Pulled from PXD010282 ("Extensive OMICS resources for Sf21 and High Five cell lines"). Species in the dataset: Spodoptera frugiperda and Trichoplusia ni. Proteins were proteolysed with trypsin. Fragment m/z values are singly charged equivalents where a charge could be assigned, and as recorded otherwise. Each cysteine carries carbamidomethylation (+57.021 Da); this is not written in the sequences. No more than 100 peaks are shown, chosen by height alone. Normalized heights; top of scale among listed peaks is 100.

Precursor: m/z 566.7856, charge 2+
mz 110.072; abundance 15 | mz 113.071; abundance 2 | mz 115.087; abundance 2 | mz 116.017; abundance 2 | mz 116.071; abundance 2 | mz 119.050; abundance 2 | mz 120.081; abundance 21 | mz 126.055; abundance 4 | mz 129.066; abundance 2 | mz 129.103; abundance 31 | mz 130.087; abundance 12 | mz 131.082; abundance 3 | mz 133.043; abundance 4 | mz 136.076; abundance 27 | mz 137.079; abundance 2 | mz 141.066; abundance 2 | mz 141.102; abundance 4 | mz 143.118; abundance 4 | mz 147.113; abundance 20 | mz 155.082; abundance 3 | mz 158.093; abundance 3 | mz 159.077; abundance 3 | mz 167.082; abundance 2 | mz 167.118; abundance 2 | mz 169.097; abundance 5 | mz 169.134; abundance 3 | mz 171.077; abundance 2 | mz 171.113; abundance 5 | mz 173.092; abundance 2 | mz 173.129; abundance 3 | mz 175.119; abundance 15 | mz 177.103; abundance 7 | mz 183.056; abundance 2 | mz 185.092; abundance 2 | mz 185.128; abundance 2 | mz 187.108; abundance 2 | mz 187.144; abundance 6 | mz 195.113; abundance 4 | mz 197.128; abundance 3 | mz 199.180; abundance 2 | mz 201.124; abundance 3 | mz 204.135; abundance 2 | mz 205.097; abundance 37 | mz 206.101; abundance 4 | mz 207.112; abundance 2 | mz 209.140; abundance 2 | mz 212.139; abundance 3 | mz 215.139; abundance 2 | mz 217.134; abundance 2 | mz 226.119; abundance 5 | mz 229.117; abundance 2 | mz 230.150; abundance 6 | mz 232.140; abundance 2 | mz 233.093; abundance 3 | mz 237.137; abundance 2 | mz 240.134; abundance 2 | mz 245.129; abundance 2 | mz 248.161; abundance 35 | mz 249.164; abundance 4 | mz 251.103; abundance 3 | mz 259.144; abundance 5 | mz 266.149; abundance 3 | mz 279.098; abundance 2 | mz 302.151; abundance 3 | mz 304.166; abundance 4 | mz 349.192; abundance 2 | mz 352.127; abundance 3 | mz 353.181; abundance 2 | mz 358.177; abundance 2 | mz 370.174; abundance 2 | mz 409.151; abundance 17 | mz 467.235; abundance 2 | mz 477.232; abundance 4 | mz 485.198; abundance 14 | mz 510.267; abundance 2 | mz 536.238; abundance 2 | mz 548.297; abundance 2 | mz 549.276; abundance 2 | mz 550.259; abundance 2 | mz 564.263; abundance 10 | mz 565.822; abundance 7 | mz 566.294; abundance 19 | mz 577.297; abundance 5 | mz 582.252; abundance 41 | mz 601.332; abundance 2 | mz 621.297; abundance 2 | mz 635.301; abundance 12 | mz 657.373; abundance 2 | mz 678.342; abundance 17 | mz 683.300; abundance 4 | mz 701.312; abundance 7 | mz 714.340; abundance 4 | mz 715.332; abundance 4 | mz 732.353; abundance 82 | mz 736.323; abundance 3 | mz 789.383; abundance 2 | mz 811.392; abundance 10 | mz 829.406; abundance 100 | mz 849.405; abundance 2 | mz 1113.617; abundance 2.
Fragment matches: y8 829.406; y7 732.353; internal-PPASND 582.252; b2 205.097; y2 248.161; y1-H2O 129.103; imm(F) 120.081; y1 147.113; internal-PASND 485.198; y1-NH3 130.087; y6 635.301; y5 564.263; y8-H2O 811.392; a2 177.103; y2-H2O 230.150; internal-PA 169.097; y7-H2O 714.340; internal-PA-CO 141.102; y4 477.232; b3 304.166; b2 iso1 206.101; y7-NH3 715.332; y2 iso1 249.164; internal-PP 195.113; internal-PPA 266.149; internal-VP-CO 169.134; internal-AS 159.077; internal-VP 197.128; internal-AS-CO 131.082; internal-PPAS 353.181; internal-PP-CO 167.118; internal-AS-H2O 141.066; internal-PASN 370.174
Best candidate: FGVPPASNDTK, probability 0.99
Elemental formula: C50H77N13O17 | Monoisotopic mass: 1131.5560 Da | Share of listed intensity explained: 65% | Bonds covered: 8 of 10 | Order taken from the database: F1-G2, N8-D9